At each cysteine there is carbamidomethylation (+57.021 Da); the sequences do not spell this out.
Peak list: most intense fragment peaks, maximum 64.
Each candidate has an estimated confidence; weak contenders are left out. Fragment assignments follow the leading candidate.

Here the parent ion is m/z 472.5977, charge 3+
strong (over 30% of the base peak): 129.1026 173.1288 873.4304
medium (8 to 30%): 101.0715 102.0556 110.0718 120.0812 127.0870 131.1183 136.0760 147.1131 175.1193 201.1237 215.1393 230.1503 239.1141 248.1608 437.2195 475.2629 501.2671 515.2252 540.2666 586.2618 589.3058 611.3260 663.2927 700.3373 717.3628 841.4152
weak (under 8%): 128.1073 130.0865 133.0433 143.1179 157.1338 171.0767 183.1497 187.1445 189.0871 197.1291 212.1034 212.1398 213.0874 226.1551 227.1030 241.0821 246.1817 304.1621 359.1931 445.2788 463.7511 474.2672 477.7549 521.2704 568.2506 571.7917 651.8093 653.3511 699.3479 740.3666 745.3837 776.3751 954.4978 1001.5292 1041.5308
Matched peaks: y1 175.1193, y2 304.1621, y5 663.2927, y6 776.3751, y7 873.4304, y7++ 437.2195, y8 1001.5292, y8++ 501.2671, b2 201.1237, a2 173.1288, immonium E 102.0556
Suggested sequence: TVITKPLTEEER (prob. 0.99)
Modifications: none
Formula: C61H106N16O22
Cleavages seen: 7 of 11
Residues the ladder does not order: T1-V2, I3-T4, T8-E10
Likely also present: HTFEALQNSNVR [z=3] - b2 239.1141, y4 475.2629, b4 515.2252, b5 586.2618, y5 589.3058, b6 699.3479, y6 717.3628

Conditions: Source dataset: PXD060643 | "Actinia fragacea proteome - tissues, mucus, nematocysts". The biological source of the sample is Actinia fragacea. Experimental condition: extract: SDT buffer protein extract, trypsin digest. The protein sample was treated with trypsin for digestion. Spectra from Q Exactive HF, fragmentation method HCD.